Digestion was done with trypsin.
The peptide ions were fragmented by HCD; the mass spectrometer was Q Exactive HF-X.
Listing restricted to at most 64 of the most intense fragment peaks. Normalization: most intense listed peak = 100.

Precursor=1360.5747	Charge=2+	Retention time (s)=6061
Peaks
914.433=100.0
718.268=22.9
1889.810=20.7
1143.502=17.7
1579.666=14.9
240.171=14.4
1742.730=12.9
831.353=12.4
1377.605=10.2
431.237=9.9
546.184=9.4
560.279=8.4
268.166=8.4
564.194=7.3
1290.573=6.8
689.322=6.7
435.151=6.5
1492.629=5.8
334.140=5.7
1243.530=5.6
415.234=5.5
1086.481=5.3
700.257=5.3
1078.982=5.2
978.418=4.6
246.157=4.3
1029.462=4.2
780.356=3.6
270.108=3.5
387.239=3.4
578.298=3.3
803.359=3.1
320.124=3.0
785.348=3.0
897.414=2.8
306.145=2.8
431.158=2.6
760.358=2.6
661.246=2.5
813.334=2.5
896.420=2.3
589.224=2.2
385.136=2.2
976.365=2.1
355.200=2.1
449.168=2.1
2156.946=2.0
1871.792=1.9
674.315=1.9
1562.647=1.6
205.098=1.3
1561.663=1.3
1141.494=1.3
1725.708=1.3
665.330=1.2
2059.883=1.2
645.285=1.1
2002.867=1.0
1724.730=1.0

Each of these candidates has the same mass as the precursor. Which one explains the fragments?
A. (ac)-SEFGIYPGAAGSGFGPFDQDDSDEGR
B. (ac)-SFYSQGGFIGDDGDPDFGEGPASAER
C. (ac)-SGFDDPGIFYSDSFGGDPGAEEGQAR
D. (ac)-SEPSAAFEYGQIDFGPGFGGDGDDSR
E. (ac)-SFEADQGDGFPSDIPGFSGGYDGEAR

It is C, (ac)-SGFDDPGIFYSDSFGGDPGAEEGQAR. Looking at matched b and y ions, we get 0 for A, 2 for B, 27 for C, 0 for D and 1 for E.

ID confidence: 99%
Interpreted peaks: 914.433 [y(9)] | 718.268 [b(7)] | 1889.810 [y(18)] | 1143.502 [y(12)] | 1579.666 [y(16)] | 1742.730 [y(17)] | 831.353 [b(8)] | 1377.605 [y(14)] | 431.237 [y(4)] | 546.184 [b(5)-18] | 560.279 [y(5)] | 268.166 [PGI internal] | 564.194 [b(5)] | 1290.573 [y(13)] | 689.322 [y(6)] | 435.151 [GFDD internal] | 1492.629 [y(15)] | 334.140 [b(3)] | 415.234 [PGIF internal] | 1086.481 [y(11)] | 700.257 [b(7)-18] | 1078.982 [y(21)^2+] | 978.418 [b(9)] | 246.157 [y(2)] | 1029.462 [y(10)] | 270.108 [DPG internal] | 578.298 [PGIFY internal] | 803.359 [a(8)] | 320.124 [GFD internal] | 897.414 [y(9)-17] | 306.145 [a(3)] | 431.158 [b(4)-18] | 760.358 [y(7)] | 661.246 [b(6)] | 813.334 [b(8)-18] | 896.420 [y(9)-18] | 385.136 [DDPG internal] | 449.168 [b(4)] | 2156.946 [y(21)] | 1871.792 [y(18)-18] | 1562.647 [y(16)-17] | 205.098 [GF internal] | 1561.663 [y(16)-18] | 1141.494 [b(10)] | 1725.708 [y(17)-17] | 665.330 [PGIFYS internal] | 2059.883 [y(20)] | 2002.867 [y(19)] | 1724.730 [y(17)-18]